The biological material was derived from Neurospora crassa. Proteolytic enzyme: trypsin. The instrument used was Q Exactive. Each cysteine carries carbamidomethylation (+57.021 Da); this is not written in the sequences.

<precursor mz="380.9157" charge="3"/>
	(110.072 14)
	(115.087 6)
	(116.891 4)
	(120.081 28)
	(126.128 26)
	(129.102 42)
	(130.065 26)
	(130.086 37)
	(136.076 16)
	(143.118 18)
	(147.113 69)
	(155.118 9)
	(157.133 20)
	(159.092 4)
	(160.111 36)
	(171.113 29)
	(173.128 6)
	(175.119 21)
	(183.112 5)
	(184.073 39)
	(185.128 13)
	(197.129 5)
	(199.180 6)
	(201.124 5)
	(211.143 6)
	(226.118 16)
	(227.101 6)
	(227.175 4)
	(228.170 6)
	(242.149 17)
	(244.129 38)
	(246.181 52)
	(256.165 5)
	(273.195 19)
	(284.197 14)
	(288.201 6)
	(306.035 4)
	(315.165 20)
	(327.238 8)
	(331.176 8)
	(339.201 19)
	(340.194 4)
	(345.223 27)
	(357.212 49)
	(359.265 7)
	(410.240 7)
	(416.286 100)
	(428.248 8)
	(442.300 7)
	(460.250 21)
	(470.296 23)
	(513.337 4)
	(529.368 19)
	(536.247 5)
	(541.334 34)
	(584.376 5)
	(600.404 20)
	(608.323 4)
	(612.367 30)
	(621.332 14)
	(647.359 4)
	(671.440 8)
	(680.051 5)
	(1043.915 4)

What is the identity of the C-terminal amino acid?
Lysine (K).

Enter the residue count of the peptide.
11 residues in total.

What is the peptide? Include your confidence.
KDILAALGLVK
Confidence: 99%

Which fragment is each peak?
- y1-H2O, 129.102
- y1-NH3, 130.086
- internal-LG-CO, 143.118
- y1, 147.113
- internal-LA-CO, 157.133
- internal-LG, 171.113
- internal-LA, 185.128
- internal-IL-CO, 199.180
- b2-H2O, 226.118
- b2-NH3, 227.101
- internal-IL, 227.175
- y2-H2O, 228.170
- internal-ALG, 242.149
- b2, 244.129
- y2, 246.181
- internal-LAA, 256.165
- internal-LGL, 284.197
- b3-H2O, 339.201
- b3, 357.212
- y3, 359.265
- y4, 416.286
- a4, 442.300
- b4, 470.296
- a5, 513.337
- y5, 529.368
- b5, 541.334
- a6, 584.376
- y6, 600.404
- b6, 612.367
- y7, 671.440